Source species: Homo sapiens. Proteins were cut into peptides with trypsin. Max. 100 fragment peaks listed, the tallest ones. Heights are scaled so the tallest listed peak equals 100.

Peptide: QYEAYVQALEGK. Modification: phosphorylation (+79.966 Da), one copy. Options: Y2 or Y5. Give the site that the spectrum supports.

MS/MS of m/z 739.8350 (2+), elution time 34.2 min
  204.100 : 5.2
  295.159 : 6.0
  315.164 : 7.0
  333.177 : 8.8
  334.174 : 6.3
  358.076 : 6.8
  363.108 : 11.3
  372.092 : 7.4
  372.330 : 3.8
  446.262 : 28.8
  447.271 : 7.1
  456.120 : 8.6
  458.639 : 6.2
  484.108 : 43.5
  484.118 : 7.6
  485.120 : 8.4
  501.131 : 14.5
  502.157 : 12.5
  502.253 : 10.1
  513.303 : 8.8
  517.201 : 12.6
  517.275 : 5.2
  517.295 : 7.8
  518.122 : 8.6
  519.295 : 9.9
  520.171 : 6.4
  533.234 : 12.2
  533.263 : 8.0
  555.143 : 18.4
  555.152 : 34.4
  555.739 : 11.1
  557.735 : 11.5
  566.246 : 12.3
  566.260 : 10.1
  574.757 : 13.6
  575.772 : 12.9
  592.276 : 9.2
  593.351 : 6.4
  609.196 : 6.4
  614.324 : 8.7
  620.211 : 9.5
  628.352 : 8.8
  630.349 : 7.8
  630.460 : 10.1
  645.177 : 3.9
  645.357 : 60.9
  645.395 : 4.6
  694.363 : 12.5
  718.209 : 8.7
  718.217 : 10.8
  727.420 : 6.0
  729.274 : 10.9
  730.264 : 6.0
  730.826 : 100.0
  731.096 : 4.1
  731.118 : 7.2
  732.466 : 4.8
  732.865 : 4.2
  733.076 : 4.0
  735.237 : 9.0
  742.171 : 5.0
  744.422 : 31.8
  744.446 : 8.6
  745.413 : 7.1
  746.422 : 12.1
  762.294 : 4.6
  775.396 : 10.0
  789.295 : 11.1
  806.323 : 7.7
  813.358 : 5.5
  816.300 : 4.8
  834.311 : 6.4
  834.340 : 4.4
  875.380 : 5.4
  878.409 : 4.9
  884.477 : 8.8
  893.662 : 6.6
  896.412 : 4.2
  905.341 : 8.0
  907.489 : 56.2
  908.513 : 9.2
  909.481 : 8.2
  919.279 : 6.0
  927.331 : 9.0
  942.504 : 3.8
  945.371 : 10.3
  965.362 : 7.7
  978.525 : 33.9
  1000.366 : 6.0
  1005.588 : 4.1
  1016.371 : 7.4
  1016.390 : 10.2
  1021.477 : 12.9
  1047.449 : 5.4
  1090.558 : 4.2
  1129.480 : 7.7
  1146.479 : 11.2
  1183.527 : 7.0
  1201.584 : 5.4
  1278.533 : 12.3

Y2 is the site: QY(ph)EAYVQALEGK. Judged by b3 at 501.131, y8 at 907.489 and y9 at 978.525, the fit is to Y2 and not to Y5.

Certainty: 99%
Identified fragments:
- y3-H2O, 315.164
- y3, 333.177
- int(AYV), 334.174
- b2, 372.092
- y4, 446.262
- b3-NH3, 484.108
- b3, 501.131
- y5, 517.295
- b4-NH3, 555.152
- y6, 645.357
- b5-NH3, 718.209
- parent-H2O²⁺, 730.826
- b5, 735.237
- y7, 744.422
- b6-H2O, 816.300
- b6, 834.311
- y8, 907.489
- y9, 978.525
- b8-NH3, 1016.371
- y10-NH3, 1090.558
- b9-NH3, 1129.480
- b9, 1146.479